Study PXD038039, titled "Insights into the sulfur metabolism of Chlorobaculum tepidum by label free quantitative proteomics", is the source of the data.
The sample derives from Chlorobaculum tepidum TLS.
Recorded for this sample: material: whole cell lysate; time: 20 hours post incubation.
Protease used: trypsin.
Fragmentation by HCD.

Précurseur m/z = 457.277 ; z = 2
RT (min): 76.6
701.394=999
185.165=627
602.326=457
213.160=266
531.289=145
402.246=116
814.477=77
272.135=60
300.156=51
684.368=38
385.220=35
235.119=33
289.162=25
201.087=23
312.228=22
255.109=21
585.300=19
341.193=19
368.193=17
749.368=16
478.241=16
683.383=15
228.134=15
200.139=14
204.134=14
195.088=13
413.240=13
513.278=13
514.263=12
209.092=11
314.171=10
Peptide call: VIVAELNR
Estimated confidence: confident, 99%
Runners-up: none
PTMs: none | Monoisotopic mass: 912.5393 Da | Bonds covered: 6 of 7 | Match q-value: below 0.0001 | Protein match: NADH-quinone oxidoreductase subunit D (nuoD, Q8KEC0) | Taxon: Chlorobaculum tepidum | Neutral mass: 912.539 Da | Order not fixed by the main ion series: N7-R8
Identified fragments:
a2: 185.165
LN-CO internal: 200.139
AE internal: 201.087
b2: 213.160
LN internal: 228.134
y2-NH3: 272.135
y2: 289.162
VAE internal: 300.156
b3: 312.228
AEL internal: 314.171
y3-NH3: 385.220
y3: 402.246
IVAE internal: 413.240
y4-H2O: 513.278
y4-NH3: 514.263
y4: 531.289
y5-NH3: 585.300
y5: 602.326
y6-H2O: 683.383
y6-NH3: 684.368
y6: 701.394
y7: 814.477